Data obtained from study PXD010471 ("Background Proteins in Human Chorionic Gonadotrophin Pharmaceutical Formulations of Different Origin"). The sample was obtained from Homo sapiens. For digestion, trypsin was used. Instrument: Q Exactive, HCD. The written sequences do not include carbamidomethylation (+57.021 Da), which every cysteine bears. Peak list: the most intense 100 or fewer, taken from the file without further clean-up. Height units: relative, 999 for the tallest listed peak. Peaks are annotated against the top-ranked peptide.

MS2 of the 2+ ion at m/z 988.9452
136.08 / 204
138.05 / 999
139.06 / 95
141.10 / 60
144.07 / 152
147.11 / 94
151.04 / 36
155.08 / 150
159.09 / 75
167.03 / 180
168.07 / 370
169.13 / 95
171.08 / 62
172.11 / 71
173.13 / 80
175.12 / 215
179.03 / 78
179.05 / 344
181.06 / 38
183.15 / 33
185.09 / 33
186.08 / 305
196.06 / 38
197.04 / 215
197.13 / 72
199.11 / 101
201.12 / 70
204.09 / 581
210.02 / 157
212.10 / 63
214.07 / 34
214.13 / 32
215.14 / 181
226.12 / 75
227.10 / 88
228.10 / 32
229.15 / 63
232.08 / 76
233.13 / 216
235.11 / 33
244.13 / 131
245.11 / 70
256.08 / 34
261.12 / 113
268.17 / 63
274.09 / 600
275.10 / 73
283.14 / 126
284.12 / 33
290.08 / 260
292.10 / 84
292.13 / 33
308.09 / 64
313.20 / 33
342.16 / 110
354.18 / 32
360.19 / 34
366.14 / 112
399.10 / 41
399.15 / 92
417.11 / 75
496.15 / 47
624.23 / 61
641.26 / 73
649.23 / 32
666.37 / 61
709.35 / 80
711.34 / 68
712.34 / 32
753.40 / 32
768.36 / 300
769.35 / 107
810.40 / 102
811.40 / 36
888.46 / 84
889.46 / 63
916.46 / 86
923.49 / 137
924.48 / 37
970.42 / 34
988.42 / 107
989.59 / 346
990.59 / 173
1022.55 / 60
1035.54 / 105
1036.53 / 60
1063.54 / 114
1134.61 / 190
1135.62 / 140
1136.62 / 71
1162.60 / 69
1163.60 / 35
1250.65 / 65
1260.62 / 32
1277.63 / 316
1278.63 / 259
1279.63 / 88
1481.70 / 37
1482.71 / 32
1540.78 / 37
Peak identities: 179.05 is y1 +C, 308.09 is y2 +E, 214.13 is b2 +GR, 313.20 is b3 +V, 666.37 is b7, 753.40 is b8 +S, 916.46 is b9 +Y, 1063.54 is b10 +F, 1162.60 is b11 +V, 1277.63 is b12 +D, 290.08 is y2-H2O, 888.46 is a9, 1035.54 is a10, 1134.61 is a11, 136.08 is immonium Y, 889.46 is a9 M+1, 1135.62 is a11 M+1, 1136.62 is a11 M+2, 1163.60 is b11 M+1, 1278.63 is b12 M+1, 1279.63 is b12 M+2
Candidate sequences: {"GRVPAGQSYFVDFGSTEC": "high"}
Modifications: only the fixed ones
Calculated mass: 1975.8734 Da
Bonds covered: 10 of 17
Protein's organism: Homo sapiens
Observed mass: 1975.876 Da
Residues the ladder does not order: G1-R2, P4-Q7, F13-T16